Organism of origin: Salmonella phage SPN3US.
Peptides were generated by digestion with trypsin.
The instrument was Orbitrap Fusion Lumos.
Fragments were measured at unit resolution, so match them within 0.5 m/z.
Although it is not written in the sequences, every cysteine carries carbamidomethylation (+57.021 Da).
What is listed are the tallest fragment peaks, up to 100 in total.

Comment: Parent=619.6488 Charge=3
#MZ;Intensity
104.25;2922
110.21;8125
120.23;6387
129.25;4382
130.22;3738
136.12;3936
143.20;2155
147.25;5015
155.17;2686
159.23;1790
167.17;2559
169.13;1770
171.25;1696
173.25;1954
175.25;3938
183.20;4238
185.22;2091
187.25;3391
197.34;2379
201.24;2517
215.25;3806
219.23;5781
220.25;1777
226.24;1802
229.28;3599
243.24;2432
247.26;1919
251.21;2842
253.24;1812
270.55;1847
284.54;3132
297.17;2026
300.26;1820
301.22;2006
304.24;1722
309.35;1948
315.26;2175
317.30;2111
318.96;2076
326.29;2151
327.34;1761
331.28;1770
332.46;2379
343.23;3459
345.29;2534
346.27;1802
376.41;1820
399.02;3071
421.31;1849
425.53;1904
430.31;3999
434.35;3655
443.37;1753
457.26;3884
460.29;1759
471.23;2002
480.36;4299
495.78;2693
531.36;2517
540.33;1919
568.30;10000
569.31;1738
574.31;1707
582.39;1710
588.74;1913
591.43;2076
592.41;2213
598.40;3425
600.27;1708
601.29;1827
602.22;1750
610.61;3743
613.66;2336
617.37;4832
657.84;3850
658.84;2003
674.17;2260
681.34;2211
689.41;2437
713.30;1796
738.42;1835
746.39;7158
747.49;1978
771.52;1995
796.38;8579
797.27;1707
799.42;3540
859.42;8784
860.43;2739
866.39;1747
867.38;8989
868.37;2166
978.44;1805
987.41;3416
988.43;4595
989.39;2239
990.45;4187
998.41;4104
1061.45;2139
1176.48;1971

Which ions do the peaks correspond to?
m/z 147.25: y1+ +K
m/z 317.30: y3+ +GI
m/z 159.23: y3++
m/z 480.36: y4+ +Y
m/z 617.37: y5+ +H
m/z 309.35: y5++
m/z 746.39: y6+ +E
m/z 859.42: y7+ +L
m/z 990.45: y8+ +M
m/z 495.78: y8++
m/z 1061.45: y9+ +A
m/z 531.36: y9++
m/z 1176.48: y10+ +D
m/z 588.74: y10++
m/z 343.23: b3+ +GRE
m/z 568.30: b5+ +PQ
m/z 681.34: b6+ +L
m/z 796.38: b7+ +D
m/z 867.38: b8+ +A
m/z 434.35: b8++
m/z 998.41: b9+ +M
m/z 689.41: b12++ +LEH
m/z 799.42: b14++ +YG
m/z 600.27: y5-NH3+
m/z 315.26: a3+
m/z 540.33: a5+
m/z 613.66: precursor-H2O+++
m/z 110.21: imm(H)
m/z 136.12: imm(Y)
m/z 569.31: b5+ 13C
m/z 747.49: y6+ 13C
m/z 797.27: b7+ 13C
m/z 860.43: y7+ 13C
m/z 868.37: b8+ 13C

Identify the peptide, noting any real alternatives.
GREPQLDAMLEHYGIK, probability 0.99